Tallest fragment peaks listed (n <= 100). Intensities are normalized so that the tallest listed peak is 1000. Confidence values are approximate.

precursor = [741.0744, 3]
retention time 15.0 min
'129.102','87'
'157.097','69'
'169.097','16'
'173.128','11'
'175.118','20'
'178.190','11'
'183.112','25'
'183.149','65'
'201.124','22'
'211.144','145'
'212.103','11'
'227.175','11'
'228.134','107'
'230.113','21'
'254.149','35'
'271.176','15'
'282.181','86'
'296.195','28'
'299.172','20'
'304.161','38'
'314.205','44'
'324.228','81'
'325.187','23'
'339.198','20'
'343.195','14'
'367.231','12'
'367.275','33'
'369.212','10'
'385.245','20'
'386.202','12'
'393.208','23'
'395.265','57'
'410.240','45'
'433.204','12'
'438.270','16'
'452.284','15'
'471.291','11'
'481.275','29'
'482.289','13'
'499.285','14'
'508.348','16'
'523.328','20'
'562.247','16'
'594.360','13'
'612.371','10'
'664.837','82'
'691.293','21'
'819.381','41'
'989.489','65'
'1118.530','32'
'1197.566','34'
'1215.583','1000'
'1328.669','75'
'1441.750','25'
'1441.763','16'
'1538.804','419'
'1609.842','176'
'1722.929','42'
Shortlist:
1. GVAASLLAPLLPEGIKEEEER	very high
Calculated monoisotopic mass: 2220.2002 Da
Precursor error: +0.5 ppm
Neutral mass: 2220.201 Da
Fragment annotation: {"y10+": 1215.583, "y13+": 1538.804, "y14+": 1609.842, "int(PL)": 211.144, "b3+": 228.134, "a2+": 129.102, "int(LAP)": 282.181, "y11++": 664.837, "int(PLL)": 324.228, "y11+": 1328.669, "b2+": 157.097, "y8+": 989.489, "int(PL-CO)": 183.149, "int(LLAP)": 395.265, "int(SLL)": 314.205, "y15+": 1722.929, "y6+": 819.381, "y2+": 304.161, "y10-H2O+": 1197.566, "y9+": 1118.530, "b6-H2O+": 481.275, "int(SLL-H2O)": 296.195, "y12+": 1441.750, "int(SL-H2O)": 183.112, "int(SL)": 201.124, "y5+": 691.293, "int(AAS)": 230.113, "int(ASLL)": 385.245, "b4+": 299.172, "y1+": 175.118, "y4+": 562.247, "int(AP)": 169.097, "a4+": 271.176, "b6+": 499.285, "int(AASL)": 343.195, "b7-H2O+": 594.360, "b5+": 386.202, "y3+": 433.204, "a6+": 471.291, "int(LL)": 227.175, "int(AAS-H2O)": 212.103, "int(SL-CO)": 173.128, "b7+": 612.371}

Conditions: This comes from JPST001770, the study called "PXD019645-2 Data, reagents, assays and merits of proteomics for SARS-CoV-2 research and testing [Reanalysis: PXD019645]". Cleaved with trypsin. Spectra were acquired on Orbitrap Fusion Lumos.